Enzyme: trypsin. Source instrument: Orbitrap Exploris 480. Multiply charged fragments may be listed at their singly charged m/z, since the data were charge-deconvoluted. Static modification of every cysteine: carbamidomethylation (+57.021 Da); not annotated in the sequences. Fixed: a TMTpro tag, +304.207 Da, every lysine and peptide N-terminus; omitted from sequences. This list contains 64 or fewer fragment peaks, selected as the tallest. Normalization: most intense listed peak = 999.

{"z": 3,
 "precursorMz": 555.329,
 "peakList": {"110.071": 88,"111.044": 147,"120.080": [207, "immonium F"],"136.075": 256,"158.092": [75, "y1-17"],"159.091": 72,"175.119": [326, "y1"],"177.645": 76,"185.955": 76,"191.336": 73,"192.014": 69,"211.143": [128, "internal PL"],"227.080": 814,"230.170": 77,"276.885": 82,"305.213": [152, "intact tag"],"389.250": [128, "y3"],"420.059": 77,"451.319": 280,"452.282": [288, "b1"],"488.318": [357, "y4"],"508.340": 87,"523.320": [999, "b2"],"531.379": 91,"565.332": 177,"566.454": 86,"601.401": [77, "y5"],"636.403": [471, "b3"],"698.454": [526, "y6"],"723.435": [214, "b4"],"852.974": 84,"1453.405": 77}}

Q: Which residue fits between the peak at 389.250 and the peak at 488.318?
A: Spacing 99.068 -> valine (V), residue mass 99.068.

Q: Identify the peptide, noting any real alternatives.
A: FAISENPLVTLR (99%)

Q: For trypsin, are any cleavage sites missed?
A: No missed sites.

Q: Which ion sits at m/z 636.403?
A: The peak at m/z 636.403 comes from b3, that is, the first 3 residues (FAI), charge 1+.

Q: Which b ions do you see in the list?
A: b1, b2, b3 and b4.